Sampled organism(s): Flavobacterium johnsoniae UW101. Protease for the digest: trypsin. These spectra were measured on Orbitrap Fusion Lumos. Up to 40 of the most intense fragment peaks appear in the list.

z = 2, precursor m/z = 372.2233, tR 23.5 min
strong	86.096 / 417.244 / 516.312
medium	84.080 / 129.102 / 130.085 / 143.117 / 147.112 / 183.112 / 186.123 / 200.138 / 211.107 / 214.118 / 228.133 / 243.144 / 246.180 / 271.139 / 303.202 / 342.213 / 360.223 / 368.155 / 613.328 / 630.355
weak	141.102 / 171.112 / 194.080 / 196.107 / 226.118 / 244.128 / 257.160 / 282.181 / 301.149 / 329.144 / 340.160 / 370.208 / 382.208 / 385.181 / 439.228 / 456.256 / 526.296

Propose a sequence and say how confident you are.
#1 LNVGGGVK (99%)

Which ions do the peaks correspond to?
147.112: y1, 246.180: y2, 303.202: y3, 360.223: y4, 417.244: y5, 516.312: y6, 630.355: y7, 228.133: b2, 129.102: y1-18, 130.085: y1-17, 342.213: y4-18, 613.328: y7-17, 211.107: b2-17, 200.138: a2, 186.123: int(NV-28), 214.118: int(NV), 271.139: int(NVG), 84.080: Imm-K-17, 86.096: Imm-L/I

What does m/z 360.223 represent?
m/z: 360.223 | Ion: y4 | Description: the last 4 residues (GGVK), charge 1+

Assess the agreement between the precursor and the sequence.
Using the theoretical m/z of 372.2241, one obtains an error of -2.3 ppm.